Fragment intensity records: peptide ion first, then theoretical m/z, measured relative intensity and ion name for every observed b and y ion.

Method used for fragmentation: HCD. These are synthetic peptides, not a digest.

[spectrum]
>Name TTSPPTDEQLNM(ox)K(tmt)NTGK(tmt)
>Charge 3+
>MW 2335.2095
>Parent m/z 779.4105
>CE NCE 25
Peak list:
203.103(14) b2
433.297(7) y2
503.326(14) y5++
633.866(36) y7++
648.388(14) y4
690.408(14) y8++
754.437(14) y9++
818.958(21) y10++
876.472(14) y11++
926.996(21) y12++
975.522(100) y13++
1024.048(100) y14++
1067.564(36) y15++

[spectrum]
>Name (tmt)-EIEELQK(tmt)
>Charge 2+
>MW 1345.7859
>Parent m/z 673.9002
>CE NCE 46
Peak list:
359.213(100) b1
376.276(32) y1
472.297(32) b2
504.334(19) y2
601.339(53) b3
617.418(12) y3
730.382(52) b4
746.461(6) y4
843.466(10) b5
875.504(5) y5
971.525(4) b6
988.588(3) y6

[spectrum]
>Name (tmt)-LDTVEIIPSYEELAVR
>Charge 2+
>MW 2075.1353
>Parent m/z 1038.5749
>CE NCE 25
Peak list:
175.119(23) y1
274.187(2) y2
343.254(30) b1
345.224(4) y3
458.281(84) b2
559.329(22) b3
587.351(17) y5
658.397(41) b4
716.394(4) y6
787.440(37) b5
879.457(2) y7
900.524(50) b6
966.489(3) y8
1013.608(100) b7
1063.542(77) y9
1176.626(18) y10
1289.710(8) y11
1418.753(6) y12
1517.821(2) y13
1618.869(4) y14

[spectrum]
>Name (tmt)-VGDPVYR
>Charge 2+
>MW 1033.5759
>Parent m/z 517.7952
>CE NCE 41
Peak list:
175.119(45) y1
329.239(10) b1
338.182(5) y2
386.260(8) b2
437.251(2) y3
501.287(78) b3
534.303(100) y4
598.340(10) b4
697.408(9) b5
706.352(3) y6

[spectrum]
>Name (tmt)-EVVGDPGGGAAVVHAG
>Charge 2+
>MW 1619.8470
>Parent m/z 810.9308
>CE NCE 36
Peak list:
284.135(65) y3
359.213(28) b1
383.204(15) y4
458.281(26) b2
482.272(7) y5
553.309(1) y6
557.350(19) b3
614.371(7) b4
729.398(100) b5
737.896(2) b14++
738.389(2) y9
826.451(1) b6
883.472(3) b7
892.464(6) y11
940.494(2) b8
997.515(7) b9
1068.552(8) b10
1139.589(15) b11
1238.658(10) b12
1337.726(5) b13